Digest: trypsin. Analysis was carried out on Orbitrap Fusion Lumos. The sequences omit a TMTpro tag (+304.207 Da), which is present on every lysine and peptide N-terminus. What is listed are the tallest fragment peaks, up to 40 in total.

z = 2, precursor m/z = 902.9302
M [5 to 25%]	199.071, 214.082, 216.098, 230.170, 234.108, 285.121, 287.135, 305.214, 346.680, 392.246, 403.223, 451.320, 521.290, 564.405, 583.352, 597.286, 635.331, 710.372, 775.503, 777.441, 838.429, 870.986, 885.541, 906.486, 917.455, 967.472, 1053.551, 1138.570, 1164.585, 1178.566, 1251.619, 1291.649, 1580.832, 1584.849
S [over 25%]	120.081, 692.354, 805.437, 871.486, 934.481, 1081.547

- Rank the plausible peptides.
  - SENGLEFTSSGSANT	0.99

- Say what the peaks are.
  y2 = 234.11 | b1 = 392.25 | b2 = 521.29 | b3 = 635.33 | b4 = 692.35 | b5 = 805.44 | b6 = 934.48 | b7 = 1081.55 | y2-H2O = 216.10 | y3-H2O = 287.14 | b6-NH3 = 917.46 | b8-H2O = 1164.59 | b9-H2O = 1251.62 | a5 = 777.44 | a6 = 906.49 | a7 = 1053.55 | imm(F) = 120.08 | whole tag = 305.21

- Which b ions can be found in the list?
  b1, b2, b3, b4, b5, b6 and b7.

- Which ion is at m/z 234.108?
  At m/z 234.108: y2, corresponding to the last 2 residues (NT), charge 1+.

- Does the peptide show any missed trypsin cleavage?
  Missed cleavages: none.